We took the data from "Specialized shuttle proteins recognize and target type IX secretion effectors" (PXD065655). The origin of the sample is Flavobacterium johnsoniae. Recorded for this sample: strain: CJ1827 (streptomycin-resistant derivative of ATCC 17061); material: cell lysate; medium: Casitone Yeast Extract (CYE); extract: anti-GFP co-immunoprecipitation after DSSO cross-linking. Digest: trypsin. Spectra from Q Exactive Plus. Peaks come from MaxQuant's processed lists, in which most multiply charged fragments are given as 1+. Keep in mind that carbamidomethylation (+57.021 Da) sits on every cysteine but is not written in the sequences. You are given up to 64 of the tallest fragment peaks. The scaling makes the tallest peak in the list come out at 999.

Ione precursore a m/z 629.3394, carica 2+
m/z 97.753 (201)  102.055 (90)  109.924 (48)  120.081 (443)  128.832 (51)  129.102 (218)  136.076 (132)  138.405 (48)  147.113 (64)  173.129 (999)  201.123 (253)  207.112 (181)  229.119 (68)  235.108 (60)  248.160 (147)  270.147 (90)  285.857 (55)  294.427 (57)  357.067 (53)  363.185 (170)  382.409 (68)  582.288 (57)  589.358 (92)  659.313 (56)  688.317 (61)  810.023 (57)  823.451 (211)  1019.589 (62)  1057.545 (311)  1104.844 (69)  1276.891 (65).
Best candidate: SLSFSFLIDTK
Estimated probability: 99%
Could also be: nothing close
Modifications: none
Theoretical neutral mass: 1256.6653 Da
Source protein: SusC-like TonB-dependent receptor (Fjoh_0403, A5FMY7)
Peak annotations:
y1: 147.11
y2: 248.16
y3: 363.19
y5: 589.36
y7: 823.45
y9: 1057.55
b2: 201.12
y1-18: 129.10
b3-18: 270.15
a2: 173.13
internal SF-28: 207.11
internal ID: 229.12
internal SF: 235.11
imm. F: 120.08